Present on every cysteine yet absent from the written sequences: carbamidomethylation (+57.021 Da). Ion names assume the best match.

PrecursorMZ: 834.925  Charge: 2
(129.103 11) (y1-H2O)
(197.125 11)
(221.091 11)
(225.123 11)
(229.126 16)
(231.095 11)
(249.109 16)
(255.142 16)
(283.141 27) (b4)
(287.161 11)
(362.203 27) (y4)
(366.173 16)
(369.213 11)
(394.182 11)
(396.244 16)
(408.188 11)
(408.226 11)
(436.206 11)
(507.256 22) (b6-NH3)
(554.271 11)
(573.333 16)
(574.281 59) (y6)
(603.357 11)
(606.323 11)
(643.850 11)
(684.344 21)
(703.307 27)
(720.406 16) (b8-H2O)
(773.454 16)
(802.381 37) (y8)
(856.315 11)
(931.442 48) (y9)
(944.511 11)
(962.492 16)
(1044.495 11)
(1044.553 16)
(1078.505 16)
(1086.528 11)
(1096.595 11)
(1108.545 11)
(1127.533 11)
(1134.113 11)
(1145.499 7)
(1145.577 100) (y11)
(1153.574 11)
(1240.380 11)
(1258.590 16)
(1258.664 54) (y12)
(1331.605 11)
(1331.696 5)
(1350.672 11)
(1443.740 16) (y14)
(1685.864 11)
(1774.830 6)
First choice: AGPGQLTLEVEPDSGAK (prob. 99%)
Modifications: none | Formula: C71H117N19O27 | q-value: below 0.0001 | Neutral mass: 1667.835 Da | Residues whose order the peaks leave open: A1-P3, T7-L8, V10-E11, P12-D13, S14-K17

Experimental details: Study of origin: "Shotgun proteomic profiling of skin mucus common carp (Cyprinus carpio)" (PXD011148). The sample under study is from Cyprinus carpio. Recorded for this sample: material: skin mucus; treatment: Ichthyophthirius multifiliis exposure by cohabitation; time: 1 day post-exposure; group: exposed 1 day. Digestion was done with trypsin. Acquired on TripleTOF 5600.